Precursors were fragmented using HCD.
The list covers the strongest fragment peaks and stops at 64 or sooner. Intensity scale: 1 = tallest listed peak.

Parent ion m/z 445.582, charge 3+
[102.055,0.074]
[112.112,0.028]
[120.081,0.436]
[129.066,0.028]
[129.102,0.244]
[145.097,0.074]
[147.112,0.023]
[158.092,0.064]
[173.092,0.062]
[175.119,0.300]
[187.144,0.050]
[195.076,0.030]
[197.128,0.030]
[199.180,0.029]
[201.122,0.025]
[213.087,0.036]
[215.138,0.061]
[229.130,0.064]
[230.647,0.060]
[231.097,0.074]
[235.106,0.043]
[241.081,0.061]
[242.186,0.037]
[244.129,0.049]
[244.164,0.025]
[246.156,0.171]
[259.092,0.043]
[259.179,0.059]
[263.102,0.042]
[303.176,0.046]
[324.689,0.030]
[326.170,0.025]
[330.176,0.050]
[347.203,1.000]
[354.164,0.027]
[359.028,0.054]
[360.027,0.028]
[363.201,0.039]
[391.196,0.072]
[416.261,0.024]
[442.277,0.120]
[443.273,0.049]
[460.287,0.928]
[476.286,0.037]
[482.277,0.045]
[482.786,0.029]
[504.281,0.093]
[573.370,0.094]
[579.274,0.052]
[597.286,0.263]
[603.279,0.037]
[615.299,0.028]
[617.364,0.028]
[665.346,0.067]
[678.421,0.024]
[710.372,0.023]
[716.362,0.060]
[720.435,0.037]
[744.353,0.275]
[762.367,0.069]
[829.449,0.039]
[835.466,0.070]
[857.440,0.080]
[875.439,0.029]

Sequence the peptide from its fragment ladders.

A precursor at m/z 445.582 with charge 3+ means a neutral mass of 1333.724 Da.

Start at 19.018 (water plus a proton) and follow the y series from the C-terminus:
y1 175.119: +156.101 = R
y2 246.156: +71.037 = A
y3 347.203: +101.047 = T
y4 460.287: +113.084 = L/I
y5 573.370: +113.083 = L/I
y6 720.435: +147.065 = F
y7 835.466: +115.031 = D
Remainder from the last y ion to MH+: 499.27 = unidentified residues

Start at 1.007 (a proton) and follow the b series from the N-terminus:
b2 259.092: +258.085 = maybe E + E
b(n) 615.299: +356.207 = unidentified residues
b(n) 762.367: +147.068 = F

The complement of y 835.466 lies 241.18 from b 259.092: perhaps K + L/I (order unknown)

So far the sequence reads [gap 258.085][gap 241.18]DFLLTAR, with masses in place of the unread parts. L is written for L/I.

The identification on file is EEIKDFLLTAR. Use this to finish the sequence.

- EE: calculated 258.085, observed 258.085
- IK: calculated 241.179, observed 241.18
Calculated mass 1333.724 Da; observed 1333.724 Da.

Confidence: 0.99
Fragment assignments:
  102.06 a1
  120.08 imm F
  145.10 internal-TA-CO
  158.09 y1-NH3
  173.09 internal-TA
  175.12 y1
  187.14 internal-LT-CO
  197.13 internal-LT-H2O
  215.14 internal-LT
  229.13 y2-NH3
  230.65 y4++
  231.10 a2
  235.11 internal-DF-CO
  241.08 b2-H2O
  242.19 internal-IK
  244.13 internal-KD
  246.16 y2
  259.09 b2
  263.10 internal-DF
  330.18 y3-NH3
  347.20 y3
  354.16 b3-H2O
  391.20 internal-KDF
  442.28 y4-H2O
  460.29 y4
  504.28 internal-IKDF
  573.37 y5
  597.29 b5-H2O
  615.30 b5
  720.44 y6
  744.35 b6-H2O
  762.37 b6
  835.47 y7
  857.44 b7-H2O